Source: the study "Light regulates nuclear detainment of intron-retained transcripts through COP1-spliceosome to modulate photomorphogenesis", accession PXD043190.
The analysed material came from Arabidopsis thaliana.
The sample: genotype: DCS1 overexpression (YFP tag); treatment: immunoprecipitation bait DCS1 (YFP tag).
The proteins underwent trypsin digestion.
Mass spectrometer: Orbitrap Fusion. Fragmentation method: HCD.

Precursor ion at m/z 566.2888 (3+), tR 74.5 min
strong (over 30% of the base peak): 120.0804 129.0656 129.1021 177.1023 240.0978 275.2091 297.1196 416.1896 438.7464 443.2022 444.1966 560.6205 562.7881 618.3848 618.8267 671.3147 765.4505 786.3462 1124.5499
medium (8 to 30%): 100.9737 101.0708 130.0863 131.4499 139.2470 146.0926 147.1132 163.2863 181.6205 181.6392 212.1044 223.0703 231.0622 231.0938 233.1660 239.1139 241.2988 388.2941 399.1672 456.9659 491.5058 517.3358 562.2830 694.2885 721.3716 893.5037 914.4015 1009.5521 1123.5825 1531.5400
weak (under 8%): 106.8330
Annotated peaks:
  147.11 y1
  275.21 y2
  388.29 y3
  517.34 y4
  618.38 y5
  765.45 y6
  893.50 y7
  1123.58 y9
  562.28 y9^2
  618.83 y10^2
  129.10 y1-H2O
  130.09 y1-NH3
  438.75 y7-NH3^2
  239.11 b2-H2O
  240.10 b2-NH3
  297.12 b3-NH3
  443.20 b4-H2O
  444.20 b4-NH3
  671.31 b6-H2O
  786.35 b7-H2O
  914.40 b8-H2O
  101.07 a1
  560.62 parent-NH3^3
  231.06 int. DD
  120.08 imm. F
Rank 1: QQGFLDDQFTELKK, 99%
Precursor mass error: -1.3 ppm
Intensity explained: 65%
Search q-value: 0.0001
Measured neutral mass: 1695.845 Da